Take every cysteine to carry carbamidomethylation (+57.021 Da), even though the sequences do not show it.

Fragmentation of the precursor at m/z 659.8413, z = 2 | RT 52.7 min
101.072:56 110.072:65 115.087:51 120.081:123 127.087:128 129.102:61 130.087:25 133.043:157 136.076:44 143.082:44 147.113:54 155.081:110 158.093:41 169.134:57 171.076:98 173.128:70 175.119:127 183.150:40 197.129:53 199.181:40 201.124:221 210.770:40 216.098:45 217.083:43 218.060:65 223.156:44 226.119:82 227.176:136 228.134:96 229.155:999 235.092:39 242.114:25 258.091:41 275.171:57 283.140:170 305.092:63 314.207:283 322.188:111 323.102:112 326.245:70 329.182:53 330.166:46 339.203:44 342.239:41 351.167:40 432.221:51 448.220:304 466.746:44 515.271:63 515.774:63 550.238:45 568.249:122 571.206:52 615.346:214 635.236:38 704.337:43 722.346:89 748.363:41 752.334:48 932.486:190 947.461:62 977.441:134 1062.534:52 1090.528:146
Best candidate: GSHGQTPSPGALPL
Probability: 75%
Peak assignments: 101.072 -> Imm-Q, 110.072 -> Imm-H, 226.119 -> PGA internal, 229.155 -> y2, 242.114 -> SPG internal, 339.203 -> PGAL internal, 342.239 -> y3, 550.238 -> b6-18, 568.249 -> b6, 752.334 -> b8, 977.441 -> b11, 1062.534 -> a12, 1090.528 -> b12

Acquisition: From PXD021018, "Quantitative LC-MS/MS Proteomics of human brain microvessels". Origin (species): Homo sapiens. Experimental condition: material: brain microvessels; extract: tryptic peptides (FASP). Cleaved with trypsin. Note that the data were acquired on Q Exactive HF with HCD fragmentation.